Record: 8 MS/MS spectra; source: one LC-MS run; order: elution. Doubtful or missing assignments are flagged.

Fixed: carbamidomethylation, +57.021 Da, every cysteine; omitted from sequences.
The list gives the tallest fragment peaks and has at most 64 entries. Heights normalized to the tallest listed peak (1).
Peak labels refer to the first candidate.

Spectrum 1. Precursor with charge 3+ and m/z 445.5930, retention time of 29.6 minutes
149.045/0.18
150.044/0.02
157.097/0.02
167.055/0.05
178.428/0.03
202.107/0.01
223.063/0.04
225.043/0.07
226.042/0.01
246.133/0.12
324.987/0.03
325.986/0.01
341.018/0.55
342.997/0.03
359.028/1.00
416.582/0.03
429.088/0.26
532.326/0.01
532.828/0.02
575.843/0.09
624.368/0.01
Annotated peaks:
157.097,a2
416.582,y12^3
532.326,y10^2
575.843,y11^2
624.368,y12^2
Peptide call: SPSGVRLVGGLHR
Certainty: 0.80

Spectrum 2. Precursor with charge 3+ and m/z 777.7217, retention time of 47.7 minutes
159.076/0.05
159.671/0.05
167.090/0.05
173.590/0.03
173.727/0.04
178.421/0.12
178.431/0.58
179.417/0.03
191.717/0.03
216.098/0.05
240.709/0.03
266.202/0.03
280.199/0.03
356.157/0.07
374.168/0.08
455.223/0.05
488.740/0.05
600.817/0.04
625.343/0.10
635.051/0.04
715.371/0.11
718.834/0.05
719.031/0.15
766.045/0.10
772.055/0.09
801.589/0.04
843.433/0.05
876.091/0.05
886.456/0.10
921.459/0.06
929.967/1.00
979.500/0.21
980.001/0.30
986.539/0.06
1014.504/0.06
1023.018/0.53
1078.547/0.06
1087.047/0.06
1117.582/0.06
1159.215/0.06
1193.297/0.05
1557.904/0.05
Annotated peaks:
159.076,b2
216.098,int. SQ
356.157,b4-H2O
374.168,b4
455.223,b5-H2O
625.343,y6
715.371,y12^2
886.456,y15^2
921.459,y16-NH3^2
929.967,y16^2
979.500,y17^2
980.001,y17^2 iso1
1014.504,y18-NH3^2
1023.018,y18^2
1087.047,y19^2
Peptide call: ASQSVSS[+27.9949]NLAWYQQKPGQAPR
Certainty: 0.35

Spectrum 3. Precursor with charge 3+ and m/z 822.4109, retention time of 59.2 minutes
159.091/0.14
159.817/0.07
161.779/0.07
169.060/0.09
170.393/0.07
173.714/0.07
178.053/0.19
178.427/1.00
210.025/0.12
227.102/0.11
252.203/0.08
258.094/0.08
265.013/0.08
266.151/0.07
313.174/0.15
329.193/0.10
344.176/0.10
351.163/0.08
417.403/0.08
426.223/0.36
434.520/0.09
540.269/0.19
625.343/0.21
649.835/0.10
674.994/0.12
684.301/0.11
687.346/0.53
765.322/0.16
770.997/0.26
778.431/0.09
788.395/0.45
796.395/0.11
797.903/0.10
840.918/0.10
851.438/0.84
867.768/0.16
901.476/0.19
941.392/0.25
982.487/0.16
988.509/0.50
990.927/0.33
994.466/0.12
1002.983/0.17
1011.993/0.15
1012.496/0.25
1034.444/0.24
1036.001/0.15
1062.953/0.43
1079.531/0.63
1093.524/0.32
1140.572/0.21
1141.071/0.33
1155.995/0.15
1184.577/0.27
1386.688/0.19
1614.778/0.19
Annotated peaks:
169.060,b2-NH3
313.174,y6^2
329.193,y3
426.223,y8^2
540.269,y10^2
625.343,y6
851.438,y8
982.487,y9
1079.531,y10
1140.572,y21^2
1141.071,y21^2 iso1
1386.688,b13
1614.778,b15
Peptide call: GQPLSPEKYVTS[+27.9949]APMPEPQAPGR
Certainty: 0.15
Other candidates: GQPLS[+27.9949]PEKYVTSAPMPEPQAPGR (confidence 0.15); GQPLSPEKYVT[+27.9949]SAPMPEPQAPGR (confidence 0.05)
The peaks do not settle the modification site.

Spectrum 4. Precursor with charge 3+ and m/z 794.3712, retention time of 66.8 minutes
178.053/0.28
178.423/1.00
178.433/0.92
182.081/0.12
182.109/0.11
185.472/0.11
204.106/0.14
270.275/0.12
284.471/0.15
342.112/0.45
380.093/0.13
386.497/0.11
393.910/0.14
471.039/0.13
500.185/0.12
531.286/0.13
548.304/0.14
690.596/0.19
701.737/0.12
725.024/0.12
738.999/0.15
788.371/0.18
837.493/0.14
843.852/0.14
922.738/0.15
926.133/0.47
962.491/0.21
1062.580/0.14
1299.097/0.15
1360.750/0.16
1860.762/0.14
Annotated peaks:
182.081,y1
342.112,y2
500.185,y4
531.286,b10^2
788.371,p-H2O^3
962.491,b9
1360.750,b13
Peptide call: STGKPTLYNVSLVM[+15.9949]SDTAGTCY
Certainty: 0.90
Modifications: oxidation on M14

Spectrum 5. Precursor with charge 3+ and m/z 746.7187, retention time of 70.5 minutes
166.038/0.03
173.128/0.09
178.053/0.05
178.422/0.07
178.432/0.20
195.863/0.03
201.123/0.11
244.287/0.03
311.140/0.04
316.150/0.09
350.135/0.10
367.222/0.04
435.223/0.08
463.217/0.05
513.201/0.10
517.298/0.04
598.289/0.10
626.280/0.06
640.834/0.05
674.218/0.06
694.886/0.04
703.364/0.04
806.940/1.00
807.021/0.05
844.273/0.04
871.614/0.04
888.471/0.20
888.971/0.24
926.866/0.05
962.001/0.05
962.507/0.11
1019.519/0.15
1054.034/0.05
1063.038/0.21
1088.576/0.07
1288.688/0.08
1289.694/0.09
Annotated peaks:
173.128,a2
201.123,b2
311.140,int. FY
316.150,b3
350.135,int. SDF
435.223,a4
463.217,b4
513.201,int. SDFY
517.298,y5
598.289,a5
626.280,b5
703.364,y7
806.940,y16^2
888.471,y17^2
888.971,y17^2 iso1
962.001,y18^2
1019.519,y19^2
1054.034,y20-H2O^2
1063.038,y20^2
1088.576,y10
1288.688,y12
1289.694,y12 iso1
Peptide call: ISDFYPGAVTVAWKADSSPVK
Certainty: 0.90
Modifications: none

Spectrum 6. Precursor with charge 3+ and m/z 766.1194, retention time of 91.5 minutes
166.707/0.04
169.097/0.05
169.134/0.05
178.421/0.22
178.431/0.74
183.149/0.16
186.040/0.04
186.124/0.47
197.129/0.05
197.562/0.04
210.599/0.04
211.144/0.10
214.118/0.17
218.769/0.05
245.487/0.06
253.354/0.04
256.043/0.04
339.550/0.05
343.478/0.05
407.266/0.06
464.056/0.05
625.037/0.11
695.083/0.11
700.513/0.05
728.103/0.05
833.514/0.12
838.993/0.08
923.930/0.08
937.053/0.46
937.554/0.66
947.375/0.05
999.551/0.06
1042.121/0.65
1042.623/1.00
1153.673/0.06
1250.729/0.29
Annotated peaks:
186.124,a2
214.118,b2
407.266,int. VPLP
695.083,y19^3
728.103,y20^3
838.993,y15^2
937.053,y17^2
937.554,y17^2 iso1
1042.121,y19^2
1042.623,y19^2 iso1
1153.673,y10
1250.729,y11
Peptide call: NVPLPVIAELPPKVS[+27.9949]VFVPPR
Certainty: 0.40

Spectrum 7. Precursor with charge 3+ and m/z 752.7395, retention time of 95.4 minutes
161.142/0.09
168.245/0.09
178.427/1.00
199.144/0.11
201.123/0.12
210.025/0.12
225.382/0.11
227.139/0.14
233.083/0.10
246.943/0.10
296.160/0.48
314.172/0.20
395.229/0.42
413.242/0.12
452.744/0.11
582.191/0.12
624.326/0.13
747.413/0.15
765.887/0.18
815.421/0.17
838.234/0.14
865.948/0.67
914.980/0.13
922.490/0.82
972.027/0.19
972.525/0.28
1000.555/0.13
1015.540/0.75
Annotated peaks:
199.144,a2
201.123,int. TV
227.139,b2
296.160,b3-H2O
314.172,b3
395.229,b4-H2O
413.242,b4
624.326,y5
765.887,y12^2
815.421,y13^2
865.948,y14^2
922.490,y15^2
972.027,y16^2
972.525,y16^2 iso1
1015.540,y17^2
Peptide call: [+27.9949]-VVSVLTVLHQDWLNGKEYK
Certainty: 0.35

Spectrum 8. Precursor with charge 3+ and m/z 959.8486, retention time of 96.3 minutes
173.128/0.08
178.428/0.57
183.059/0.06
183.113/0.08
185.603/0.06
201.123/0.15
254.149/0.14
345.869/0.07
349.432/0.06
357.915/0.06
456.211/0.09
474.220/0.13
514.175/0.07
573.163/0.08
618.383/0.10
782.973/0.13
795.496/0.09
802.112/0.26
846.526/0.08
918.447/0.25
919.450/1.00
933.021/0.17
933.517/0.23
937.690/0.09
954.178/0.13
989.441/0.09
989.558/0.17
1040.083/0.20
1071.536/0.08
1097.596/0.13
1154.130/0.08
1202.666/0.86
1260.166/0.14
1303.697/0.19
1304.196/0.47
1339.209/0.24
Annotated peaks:
173.128,a2
183.113,b2-H2O
201.123,b2
254.149,b3-H2O
456.211,b5-H2O
474.220,b5
618.383,y12^2
933.021,y19^2
933.517,y19^2 iso1
954.178,p-NH3^3
989.558,y20^2
1040.083,y21^2
1097.596,y22^2
1154.130,y23^2
1202.666,y24^2
1303.697,b27^2
1304.196,b27^2 iso1
1339.209,y27^2
Peptide call: VTASDPLDTLGS[+27.9949]EGALSPGGVASLLRLPR
Certainty: 0.20
Other candidates: VTASDPLDTLGSEGALS[+27.9949]PGGVASLLRLPR (confidence 0.20)
The peaks do not settle the modification site.

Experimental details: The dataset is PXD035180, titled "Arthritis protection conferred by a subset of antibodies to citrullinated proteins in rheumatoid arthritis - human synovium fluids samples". The biological source of the sample is Homo sapiens. The peptides result from digestion with trypsin. Fragment spectra were generated by HCD and measured on Orbitrap Fusion Lumos.